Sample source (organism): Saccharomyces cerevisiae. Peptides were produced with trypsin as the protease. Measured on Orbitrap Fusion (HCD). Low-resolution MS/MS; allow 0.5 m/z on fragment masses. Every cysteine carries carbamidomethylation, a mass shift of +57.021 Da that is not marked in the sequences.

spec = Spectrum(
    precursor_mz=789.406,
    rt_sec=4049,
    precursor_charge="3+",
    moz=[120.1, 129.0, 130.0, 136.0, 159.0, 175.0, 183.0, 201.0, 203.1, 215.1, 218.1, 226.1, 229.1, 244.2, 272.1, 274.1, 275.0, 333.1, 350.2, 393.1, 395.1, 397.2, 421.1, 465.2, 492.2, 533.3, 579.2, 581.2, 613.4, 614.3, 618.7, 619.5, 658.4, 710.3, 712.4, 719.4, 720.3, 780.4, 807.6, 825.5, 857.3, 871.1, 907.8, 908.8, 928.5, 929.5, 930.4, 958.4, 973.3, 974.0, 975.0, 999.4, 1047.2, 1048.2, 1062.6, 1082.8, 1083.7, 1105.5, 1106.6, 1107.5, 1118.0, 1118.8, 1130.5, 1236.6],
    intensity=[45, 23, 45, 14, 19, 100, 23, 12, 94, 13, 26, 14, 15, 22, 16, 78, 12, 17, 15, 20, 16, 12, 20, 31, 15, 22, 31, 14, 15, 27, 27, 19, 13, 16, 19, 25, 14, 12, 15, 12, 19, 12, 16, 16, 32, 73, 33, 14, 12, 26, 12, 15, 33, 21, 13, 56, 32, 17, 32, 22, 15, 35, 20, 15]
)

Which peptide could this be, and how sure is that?
MAAFMALQHEPPLPIWSLDKA
Match confidence: 99%

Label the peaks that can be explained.
120.1 (Imm-F); 159.0 (Imm-W); 175.0 (a2); 203.1 (b2); 218.1 (y2); 274.1 (b3); 333.1 (y3); 393.1 (a4); 421.1 (b4); 465.2 (y8++); 533.3 (y5); 614.3 (b11++); 618.7 (y11++); 710.3 (b13-H2O++); 719.4 (y6); 720.3 (y6 iso1); 907.8 (y16++); 929.5 (y8); 930.4 (y8 iso1); 974.0 (y17++); 1047.2 (y18++); 1082.8 (y19++); 1118.0 (y20++); 1130.5 (b10); 1236.6 (y11)

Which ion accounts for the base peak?
At m/z 175.0: a2, corresponding to the first 2 residues (MA), charge 1+, minus CO.

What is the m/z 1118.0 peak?
At m/z 1118.0: y20++, corresponding to the last 20 residues (AAFMALQHEPPLPIWSLDKA), charge 2+.

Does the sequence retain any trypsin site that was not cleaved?
Yes; the enzyme missed 1, after K20.

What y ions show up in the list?
y2, y3, y5, y6, y8, y11, y16, y17, y18, y19 and y20.